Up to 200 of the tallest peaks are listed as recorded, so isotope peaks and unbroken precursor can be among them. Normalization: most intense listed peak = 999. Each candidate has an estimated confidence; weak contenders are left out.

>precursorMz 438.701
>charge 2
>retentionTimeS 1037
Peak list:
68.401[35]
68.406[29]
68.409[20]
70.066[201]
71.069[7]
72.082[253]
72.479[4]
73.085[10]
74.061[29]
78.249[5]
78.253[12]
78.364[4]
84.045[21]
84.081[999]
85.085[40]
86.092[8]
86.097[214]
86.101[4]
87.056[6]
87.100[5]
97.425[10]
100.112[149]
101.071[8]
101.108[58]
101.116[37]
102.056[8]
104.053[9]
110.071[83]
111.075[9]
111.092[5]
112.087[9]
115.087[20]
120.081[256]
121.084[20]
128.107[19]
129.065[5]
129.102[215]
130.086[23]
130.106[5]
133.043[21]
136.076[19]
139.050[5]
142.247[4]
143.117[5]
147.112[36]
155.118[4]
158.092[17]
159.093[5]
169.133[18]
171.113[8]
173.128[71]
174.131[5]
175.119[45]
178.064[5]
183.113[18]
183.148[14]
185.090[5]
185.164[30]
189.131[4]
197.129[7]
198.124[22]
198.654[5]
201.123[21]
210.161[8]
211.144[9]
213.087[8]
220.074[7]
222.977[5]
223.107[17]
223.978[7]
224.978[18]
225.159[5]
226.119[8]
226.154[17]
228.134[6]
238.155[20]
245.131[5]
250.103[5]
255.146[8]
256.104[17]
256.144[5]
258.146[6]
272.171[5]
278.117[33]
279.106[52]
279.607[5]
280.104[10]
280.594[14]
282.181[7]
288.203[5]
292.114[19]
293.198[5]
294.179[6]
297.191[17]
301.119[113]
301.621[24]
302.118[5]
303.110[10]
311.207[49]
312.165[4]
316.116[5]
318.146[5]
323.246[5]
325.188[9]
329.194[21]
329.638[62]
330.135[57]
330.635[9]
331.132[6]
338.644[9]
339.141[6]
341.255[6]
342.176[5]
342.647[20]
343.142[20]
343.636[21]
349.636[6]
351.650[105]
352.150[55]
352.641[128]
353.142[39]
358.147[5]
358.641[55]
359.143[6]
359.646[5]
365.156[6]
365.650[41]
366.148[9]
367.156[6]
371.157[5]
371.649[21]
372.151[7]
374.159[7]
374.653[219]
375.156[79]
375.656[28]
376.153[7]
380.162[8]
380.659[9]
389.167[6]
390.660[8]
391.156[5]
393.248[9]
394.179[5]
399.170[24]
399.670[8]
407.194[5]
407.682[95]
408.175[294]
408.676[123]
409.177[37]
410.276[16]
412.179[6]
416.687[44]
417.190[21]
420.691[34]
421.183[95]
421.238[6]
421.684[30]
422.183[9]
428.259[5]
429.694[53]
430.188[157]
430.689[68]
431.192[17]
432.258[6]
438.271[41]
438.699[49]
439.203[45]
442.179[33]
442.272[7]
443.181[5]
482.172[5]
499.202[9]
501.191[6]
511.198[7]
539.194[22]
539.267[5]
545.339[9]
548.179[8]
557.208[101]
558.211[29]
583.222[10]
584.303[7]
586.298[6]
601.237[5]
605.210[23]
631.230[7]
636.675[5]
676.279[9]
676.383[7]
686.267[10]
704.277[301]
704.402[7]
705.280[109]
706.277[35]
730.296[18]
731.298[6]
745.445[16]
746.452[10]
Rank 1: no confident match

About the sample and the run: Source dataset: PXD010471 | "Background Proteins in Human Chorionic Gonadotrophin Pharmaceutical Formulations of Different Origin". The sample analysed here came from Homo sapiens. The digestion used trypsin. The peptide ions were fragmented by HCD; the mass spectrometer was Q Exactive.